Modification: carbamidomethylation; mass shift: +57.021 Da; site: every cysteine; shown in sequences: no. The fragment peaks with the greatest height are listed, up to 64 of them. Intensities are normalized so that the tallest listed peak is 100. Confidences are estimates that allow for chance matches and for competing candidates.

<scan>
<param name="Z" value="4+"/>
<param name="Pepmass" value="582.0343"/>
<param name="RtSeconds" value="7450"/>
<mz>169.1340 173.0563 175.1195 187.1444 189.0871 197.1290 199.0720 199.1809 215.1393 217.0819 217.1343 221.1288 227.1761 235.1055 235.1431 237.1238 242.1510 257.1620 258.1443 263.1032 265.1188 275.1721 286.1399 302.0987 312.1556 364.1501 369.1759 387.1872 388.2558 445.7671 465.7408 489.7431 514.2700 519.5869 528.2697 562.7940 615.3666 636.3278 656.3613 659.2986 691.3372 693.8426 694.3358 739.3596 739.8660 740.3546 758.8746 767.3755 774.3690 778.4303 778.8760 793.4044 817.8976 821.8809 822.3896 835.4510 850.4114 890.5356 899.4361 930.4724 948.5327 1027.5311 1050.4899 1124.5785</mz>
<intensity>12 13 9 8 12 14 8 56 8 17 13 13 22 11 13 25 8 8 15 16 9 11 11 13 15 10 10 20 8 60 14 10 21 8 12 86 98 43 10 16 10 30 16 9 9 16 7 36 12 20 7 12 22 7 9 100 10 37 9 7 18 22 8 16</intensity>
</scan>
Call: LLGDEYTFDFPPHHHMIQK
Chance of being right: 0.99
Alternatives: none
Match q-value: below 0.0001
Protein: Sarcosine dehydrogenase, mitochondrial (Sardh, Q99LB7)
Residues: 542-560
Organism: Mus musculus
Order not fixed by the main ion series: G3-E5, H15-M16, Q18-K19
Labelled peaks:
199.1809  a2
227.1761  b2
257.1620  y2-H2O
258.1443  y2-NH3
275.1721  y2
286.1399  int. LGD
302.0987  int. GDE
364.1501  int. TFD
388.2558  y3
465.7408  y7++
514.2700  y8++
528.2697  b5
562.7940  y9++
636.3278  y10++
656.3613  y5
691.3372  b6
693.8426  y11++
758.8746  y12-NH3++
767.3755  y12++
774.3690  b7-H2O
793.4044  y6
817.8976  y13++
899.4361  y14++
930.4724  y7
1027.5311  y8
1124.5785  y9

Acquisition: Sample species: Mus musculus. Sample details: material: primary hepatocytes; genotype: liver-specific Cluh knockout. Protease for the digest: trypsin. Recorded with HCD fragmentation (instrument: Q Exactive).